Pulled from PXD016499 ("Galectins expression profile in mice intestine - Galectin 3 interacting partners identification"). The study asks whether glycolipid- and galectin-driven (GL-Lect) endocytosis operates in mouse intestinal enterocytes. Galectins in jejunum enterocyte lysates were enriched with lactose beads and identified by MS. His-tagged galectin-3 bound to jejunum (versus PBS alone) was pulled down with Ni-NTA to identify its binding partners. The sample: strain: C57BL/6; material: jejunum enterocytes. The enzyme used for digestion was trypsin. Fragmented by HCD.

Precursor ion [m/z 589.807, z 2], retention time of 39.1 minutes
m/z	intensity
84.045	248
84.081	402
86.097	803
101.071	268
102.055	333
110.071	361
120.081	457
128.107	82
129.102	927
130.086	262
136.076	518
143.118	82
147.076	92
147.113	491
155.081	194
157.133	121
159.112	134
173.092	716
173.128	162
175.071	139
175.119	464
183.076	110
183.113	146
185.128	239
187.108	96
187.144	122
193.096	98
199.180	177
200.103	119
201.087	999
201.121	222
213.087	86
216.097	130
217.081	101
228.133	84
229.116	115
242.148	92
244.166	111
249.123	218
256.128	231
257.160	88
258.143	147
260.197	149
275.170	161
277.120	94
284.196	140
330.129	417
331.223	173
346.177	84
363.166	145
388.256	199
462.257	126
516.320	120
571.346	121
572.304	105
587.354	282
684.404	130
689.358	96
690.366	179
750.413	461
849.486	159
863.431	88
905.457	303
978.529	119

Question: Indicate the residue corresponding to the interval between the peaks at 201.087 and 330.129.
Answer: Spacing 129.042 -> glutamate (E), residue mass 129.043.

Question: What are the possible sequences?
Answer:
* AEEVYAQLQK (confident, 99%)

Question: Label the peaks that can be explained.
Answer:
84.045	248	imm(E-H2O)
84.081	402	imm(K-NH3)
86.097	803	imm(L/I)
101.071	268	imm(Q)
102.055	333	imm(E)
110.071	361	unknown
120.081	457	unknown
128.107	82	unknown
129.102	927	y1-H2O+
130.086	262	y1-NH3+
136.076	518	imm(Y)
143.118	82	unknown
147.076	92	unknown
147.113	491	y1+
155.081	194	unknown
157.133	121	unknown
159.112	134	unknown
173.092	716	a2+
173.128	162	unknown
175.071	139	unknown
175.119	464	unknown
183.076	110	b2-H2O+
183.113	146	unknown
185.128	239	unknown
187.108	96	unknown
187.144	122	unknown
193.096	98	unknown
199.180	177	unknown
200.103	119	AQ internal
201.087	999	b2+
201.121	222	unknown
213.087	86	unknown
216.097	130	unknown
217.081	101	unknown
228.133	84	unknown
229.116	115	EV internal
242.148	92	QL internal
244.166	111	unknown
249.123	218	unknown
256.128	231	unknown
257.160	88	y2-H2O+
258.143	147	y2-NH3+
260.197	149	unknown
275.170	161	y2+
277.120	94	unknown
284.196	140	unknown
330.129	417	b3+
331.223	173	unknown
346.177	84	unknown
363.166	145	YAQ internal
388.256	199	y3+
462.257	126	unknown
516.320	120	y4+
571.346	121	unknown
572.304	105	unknown
587.354	282	y5+
684.404	130	unknown
689.358	96	unknown
690.366	179	unknown
750.413	461	y6+
849.486	159	y7+
863.431	88	unknown
905.457	303	unknown
978.529	119	y8+

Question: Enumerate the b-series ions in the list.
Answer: b2 and b3.

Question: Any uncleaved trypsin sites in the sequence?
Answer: No site was missed.

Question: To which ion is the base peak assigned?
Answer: m/z: 201.087 | Ion: b2+ | Description: the first 2 residues (AE), charge 1+

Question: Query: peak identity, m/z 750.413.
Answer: m/z 750.413 is assigned as y6+, that is, the last 6 residues (YAQLQK), charge 1+.